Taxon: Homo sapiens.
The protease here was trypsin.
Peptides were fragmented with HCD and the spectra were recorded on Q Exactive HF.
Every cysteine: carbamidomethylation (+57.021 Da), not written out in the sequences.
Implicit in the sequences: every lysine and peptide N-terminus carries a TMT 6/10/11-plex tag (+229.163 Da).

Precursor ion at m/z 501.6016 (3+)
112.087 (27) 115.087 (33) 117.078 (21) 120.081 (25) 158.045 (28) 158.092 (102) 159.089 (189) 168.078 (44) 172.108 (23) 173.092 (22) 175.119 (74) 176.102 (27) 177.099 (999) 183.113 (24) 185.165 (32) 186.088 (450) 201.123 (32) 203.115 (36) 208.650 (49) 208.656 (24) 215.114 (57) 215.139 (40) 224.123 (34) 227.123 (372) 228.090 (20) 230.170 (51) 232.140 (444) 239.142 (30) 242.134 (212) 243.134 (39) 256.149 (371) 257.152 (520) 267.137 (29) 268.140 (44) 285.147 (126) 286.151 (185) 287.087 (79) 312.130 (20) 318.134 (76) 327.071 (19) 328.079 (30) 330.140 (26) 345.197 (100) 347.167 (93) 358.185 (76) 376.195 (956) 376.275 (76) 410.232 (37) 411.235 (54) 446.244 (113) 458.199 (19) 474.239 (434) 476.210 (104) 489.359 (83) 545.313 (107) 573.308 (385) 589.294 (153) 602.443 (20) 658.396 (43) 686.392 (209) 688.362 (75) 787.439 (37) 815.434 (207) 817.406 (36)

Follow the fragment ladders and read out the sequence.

The precursor appears at m/z 501.6016 with charge 3+; its neutral mass is 1501.783 Da.

In the y series, reading runs from the C-terminus and begins at water plus a proton (19.018):
y1 175.119: +156.101 = R
y2 232.140: +57.021 = G
y3 347.167: +115.027 = D
y4 476.210: +129.043 = E
y5 589.294: +113.084 = L/I
y6 688.362: +99.068 = V
y7 817.406: +129.044 = E
Subtract the last y ion from the whole peptide (MH+): 685.38 = an unresolved gap

b ladder, read from the N-terminal end, beginning with a proton (1.007):
b1 345.197: +344.190 = D with the terminal +229.16
b2 474.239: +129.042 = E
b3 573.308: +99.069 = V
b4 686.392: +113.084 = L/I
b5 815.434: +129.042 = E

Peptide match DEVLEVLEDGR; calc. mass 1501.783 Da. The mass differences alone cannot distinguish L from I.

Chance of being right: 99%
What each peak is:
- y2+, 232.140
- b2+, 474.239
- b3+, 573.308
- b4+, 686.392
- b5+, 815.434
- y5+, 589.294
- a2+, 446.244
- a3+, 545.313
- y4+, 476.210
- y1-NH3+, 158.092
- b1+, 345.197
- y3+, 347.167
- y6+, 688.362
- y1+, 175.119
- y2-NH3+, 215.114
- tag ion, 230.170
- a4+, 658.396
- a5+, 787.439
- y7+, 817.406
- imm R-NH3, 112.087
- y3-NH3+, 330.140
- y4-H2O+, 458.199